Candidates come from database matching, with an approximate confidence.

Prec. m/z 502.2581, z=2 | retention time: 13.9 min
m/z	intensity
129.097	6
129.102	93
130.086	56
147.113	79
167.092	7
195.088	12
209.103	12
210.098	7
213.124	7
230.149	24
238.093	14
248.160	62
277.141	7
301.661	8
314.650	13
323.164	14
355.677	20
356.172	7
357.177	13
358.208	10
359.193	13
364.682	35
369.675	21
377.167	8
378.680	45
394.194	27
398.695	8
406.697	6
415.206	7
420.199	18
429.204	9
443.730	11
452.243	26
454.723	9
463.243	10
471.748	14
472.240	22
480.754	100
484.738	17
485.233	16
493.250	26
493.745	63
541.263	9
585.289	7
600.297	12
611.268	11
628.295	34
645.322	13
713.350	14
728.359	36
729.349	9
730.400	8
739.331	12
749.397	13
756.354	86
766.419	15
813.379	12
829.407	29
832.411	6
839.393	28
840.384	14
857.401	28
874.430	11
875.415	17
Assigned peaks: y1-H2O (129.10), b6 (756.35), y1 (147.11), p-NH3^2 (493.75), y2 (248.16), y1-NH3 (130.09), b6^2 (378.68), a6 (728.36), b5 (628.30), a7 (829.41), b7-H2O (839.39), b7 (857.40), b3 (394.19), p-H2O^2 (493.25), y7^2 (452.24), y2-H2O (230.15), b6-H2O^2 (369.68), b7-H2O^2 (420.20), y6 (766.42), b2 (238.09), y6-NH3 (749.40), y3-NH3 (359.19), b5^2 (314.65), b6-NH3 (739.33), a5 (600.30), y7-NH3^2 (443.73), b5-NH3 (611.27), y3-H2O (358.21), b4 (541.26), b7^2 (429.20), b3-NH3 (377.17), a2 (210.10)
Hits:
- [Carbamyl]-GHRFSQTK (probable)
Mods: carbamylation on the N-terminus; Calculated mass: 1002.4995 Da; Precursor mass error: +2.1 ppm; Explained intensity: 67%; Backbone bonds with an ion: 7 of 7; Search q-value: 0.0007; Organism: Trichoplusia ni; Residues whose order the peaks leave open: none

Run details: The origin of the sample is Trichoplusia ni. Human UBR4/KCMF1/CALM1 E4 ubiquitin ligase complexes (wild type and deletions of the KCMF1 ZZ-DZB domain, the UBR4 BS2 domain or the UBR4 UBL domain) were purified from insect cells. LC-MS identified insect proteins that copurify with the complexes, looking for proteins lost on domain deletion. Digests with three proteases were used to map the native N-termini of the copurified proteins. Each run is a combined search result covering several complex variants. Recorded for this sample: strain: High Five cells; material: purified recombinant human UBR4/KCMF1/CALM1 complex with copurified insect proteins; extract: HisTrap affinity and size-exclusion purification. Peptides were produced with trypsin as the protease. Measured on Orbitrap Exploris 480 (HCD).